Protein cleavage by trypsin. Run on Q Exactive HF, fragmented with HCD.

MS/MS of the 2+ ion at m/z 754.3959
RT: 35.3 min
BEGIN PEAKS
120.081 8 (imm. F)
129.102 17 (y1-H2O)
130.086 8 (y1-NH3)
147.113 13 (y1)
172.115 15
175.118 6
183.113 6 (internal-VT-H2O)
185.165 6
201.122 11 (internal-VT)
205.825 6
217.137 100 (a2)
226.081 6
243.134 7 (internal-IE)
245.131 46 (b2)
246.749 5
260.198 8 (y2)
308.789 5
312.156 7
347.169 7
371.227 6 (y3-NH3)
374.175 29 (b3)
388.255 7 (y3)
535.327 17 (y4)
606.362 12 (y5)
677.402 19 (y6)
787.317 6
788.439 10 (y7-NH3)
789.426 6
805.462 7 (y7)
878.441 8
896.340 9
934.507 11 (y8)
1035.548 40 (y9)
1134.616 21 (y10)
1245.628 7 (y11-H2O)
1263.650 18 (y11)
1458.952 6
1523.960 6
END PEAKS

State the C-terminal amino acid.
K, lysine.

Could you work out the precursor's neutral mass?
With 1.00728 as the proton mass, (m/z − 1.00728) × 2 = 1506.777 Da.

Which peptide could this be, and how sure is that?
MIEVTEQAAFQIK, probability 0.99

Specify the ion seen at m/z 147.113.
The peak at m/z 147.113 belongs to y1, i.e. the last residue (K), charge 1+.

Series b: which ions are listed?
b2 and b3.

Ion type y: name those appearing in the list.
y1, y2, y3, y4, y5, y6, y7, y8, y9, y10 and y11.